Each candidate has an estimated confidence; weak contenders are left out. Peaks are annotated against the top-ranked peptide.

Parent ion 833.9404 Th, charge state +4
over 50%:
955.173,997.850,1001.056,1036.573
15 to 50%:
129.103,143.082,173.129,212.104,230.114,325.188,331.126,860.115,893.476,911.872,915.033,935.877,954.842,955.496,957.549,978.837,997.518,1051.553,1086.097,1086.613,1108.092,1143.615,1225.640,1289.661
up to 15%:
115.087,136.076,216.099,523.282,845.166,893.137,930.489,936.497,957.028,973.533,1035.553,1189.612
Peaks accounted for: 115.087 a2, 129.103 y1-H2O, 136.076 imm. Y, 143.082 b2, 212.104 b3-H2O, 230.114 b3, 325.188 b4-H2O, 860.115 y23 3+, 893.137 y24 3+, 893.476 y24 3+ isotope, 930.489 y16 2+, 954.842 y26 3+, 955.173 y26 3+ isotope, 955.496 b11, 997.518 y28 3+, 997.850 y28 3+ isotope, 1051.553 y19 2+, 1108.092 y20 2+, 1189.612 y21 2+, 1289.661 y23 2+
Possible peptides:
1) AASLGAGQVEAYLNAGKELVVEVRDGQVETMK: 0.90
Mods: none; Theoretical neutral mass: 3331.7082 Da; Error: +7.3 ppm; Bond coverage: 10 of 31; From protein: PmbA protein (SAMN02745219_01742, A0A1M6GI57); Position in protein: 15-46; Measured neutral mass: 3331.732 Da

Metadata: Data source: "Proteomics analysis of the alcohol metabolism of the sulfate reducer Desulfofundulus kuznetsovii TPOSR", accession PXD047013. Material from Desulfofundulus sp. TPOSR was analysed. Cleaved with trypsin. Fragmentation: HCD; instrument: Orbitrap Exploris 480.